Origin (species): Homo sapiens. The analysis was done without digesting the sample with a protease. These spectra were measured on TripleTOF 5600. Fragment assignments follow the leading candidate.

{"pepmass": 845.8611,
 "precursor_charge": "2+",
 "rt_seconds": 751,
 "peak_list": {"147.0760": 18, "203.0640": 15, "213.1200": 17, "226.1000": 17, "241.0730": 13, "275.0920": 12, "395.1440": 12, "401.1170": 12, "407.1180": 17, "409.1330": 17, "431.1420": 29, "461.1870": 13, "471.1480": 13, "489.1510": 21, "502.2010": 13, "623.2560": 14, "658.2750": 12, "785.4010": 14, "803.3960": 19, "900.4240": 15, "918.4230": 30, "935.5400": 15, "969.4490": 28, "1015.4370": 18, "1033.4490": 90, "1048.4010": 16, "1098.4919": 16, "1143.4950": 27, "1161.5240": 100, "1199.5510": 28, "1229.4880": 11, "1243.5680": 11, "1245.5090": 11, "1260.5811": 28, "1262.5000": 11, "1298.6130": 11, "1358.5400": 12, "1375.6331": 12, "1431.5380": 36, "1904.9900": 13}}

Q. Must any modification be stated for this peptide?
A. Modifications to report: none.

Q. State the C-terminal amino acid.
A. Q = glutamine.

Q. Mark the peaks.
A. 147.08 is y1 +Q, 803.40 is y6, 918.42 is y7 +D, 1033.45 is y8 +D, 1161.52 is y9 +Q, 1260.58 is y10 +V, 1375.63 is y11 +D, 431.14 is b4, 658.28 is b6 +VQ, 1431.54 is b12, 785.40 is y6-H2O, 900.42 is y7-H2O, 1015.44 is y8-H2O, 1143.50 is y9-H2O, 1243.57 is y10-NH3, 489.15 is internal DDEE

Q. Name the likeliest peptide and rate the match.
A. GEEDVQDDEERELQ
Confidence: 99%

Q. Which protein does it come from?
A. Protein GOLM2 (GOLM2, Q6P4E1), residues 408 to 421.

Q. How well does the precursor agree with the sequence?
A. Expected m/z 845.8556; deviation +6.5 ppm.